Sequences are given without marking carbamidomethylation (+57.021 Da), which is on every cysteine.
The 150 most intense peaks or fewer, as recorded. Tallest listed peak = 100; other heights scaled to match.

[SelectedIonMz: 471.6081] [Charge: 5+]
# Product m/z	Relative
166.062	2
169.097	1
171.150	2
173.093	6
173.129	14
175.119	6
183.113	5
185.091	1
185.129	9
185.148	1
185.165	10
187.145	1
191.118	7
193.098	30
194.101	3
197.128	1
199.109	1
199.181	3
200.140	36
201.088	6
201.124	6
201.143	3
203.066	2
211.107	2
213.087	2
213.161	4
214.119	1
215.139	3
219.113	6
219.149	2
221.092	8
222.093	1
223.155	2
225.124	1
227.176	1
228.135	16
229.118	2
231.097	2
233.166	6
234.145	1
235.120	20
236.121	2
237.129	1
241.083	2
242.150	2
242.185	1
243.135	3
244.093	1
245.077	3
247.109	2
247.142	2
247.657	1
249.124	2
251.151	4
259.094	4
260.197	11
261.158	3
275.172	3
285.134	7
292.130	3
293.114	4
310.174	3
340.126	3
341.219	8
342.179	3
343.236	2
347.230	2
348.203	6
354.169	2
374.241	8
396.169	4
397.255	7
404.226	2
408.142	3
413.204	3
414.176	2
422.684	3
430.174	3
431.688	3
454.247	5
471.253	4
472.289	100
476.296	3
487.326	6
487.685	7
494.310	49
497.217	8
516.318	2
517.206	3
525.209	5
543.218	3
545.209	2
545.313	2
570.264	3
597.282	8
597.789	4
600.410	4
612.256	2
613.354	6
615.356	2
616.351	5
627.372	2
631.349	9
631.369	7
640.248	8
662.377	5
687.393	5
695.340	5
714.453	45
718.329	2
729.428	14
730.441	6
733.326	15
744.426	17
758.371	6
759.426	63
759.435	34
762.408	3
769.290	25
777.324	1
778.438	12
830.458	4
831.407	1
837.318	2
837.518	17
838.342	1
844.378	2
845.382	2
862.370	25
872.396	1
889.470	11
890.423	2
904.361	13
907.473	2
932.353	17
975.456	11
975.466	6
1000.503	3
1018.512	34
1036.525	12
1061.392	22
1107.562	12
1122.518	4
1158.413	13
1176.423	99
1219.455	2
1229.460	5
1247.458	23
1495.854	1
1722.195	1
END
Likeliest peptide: SDHYHEYEDAAEEFHPHIK (firm, 99%)
Chemical formula: C105H140N28O35; Calculated mass: 2353.0036 Da; Explained intensity: 34%; Protein: Calsequestrin (casq1a, A0A0R4IKE0); Residues: 180-198; Taxon: Danio rerio; Neutral mass: 2353.004 Da
Fragment ions: 1176.423 = b9, 494.310 = y4, 1018.512 = y8-H2O, 769.290 = b6, 1247.458 = b10, 1061.392 = b8, 932.353 = b7, 1158.413 = b9-H2O, 904.361 = a7, 1036.525 = y8, 778.438 = y6, 1107.562 = y9, 889.470 = y7-H2O, 260.197 = y2, 640.248 = b5, 631.369 = y5, 397.255 = y3, 348.203 = internal PHI, 454.247 = y7^2+, 1229.460 = b10-H2O, 396.169 = internal EFH-H2O, 340.126 = b3, 408.142 = internal YED, 543.218 = internal EEFH, 430.174 = internal YHE, 476.296 = y4-H2O, 907.473 = y7, 414.176 = internal EFH, 612.256 = a5, 203.066 = b2, 247.657 = y4^2+, 242.185 = y2-H2O

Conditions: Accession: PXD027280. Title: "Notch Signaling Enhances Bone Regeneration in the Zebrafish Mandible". Taxonomy: Danio rerio. The study asks how Notch signaling affects bone regeneration after mandibular injury in zebrafish, using pharmacological Notch inhibition and conditional transgenic Notch stimulation. Proteomics of the regenerating mandible tissue was used to examine how Notch shapes the metabolic landscape of the callus. The sample: material: regenerating mandible tissue. For digestion, trypsin was used. Tandem mass spectra were obtained on Q Exactive HF. The software merged each recognised isotope cluster into one peak at charge 1.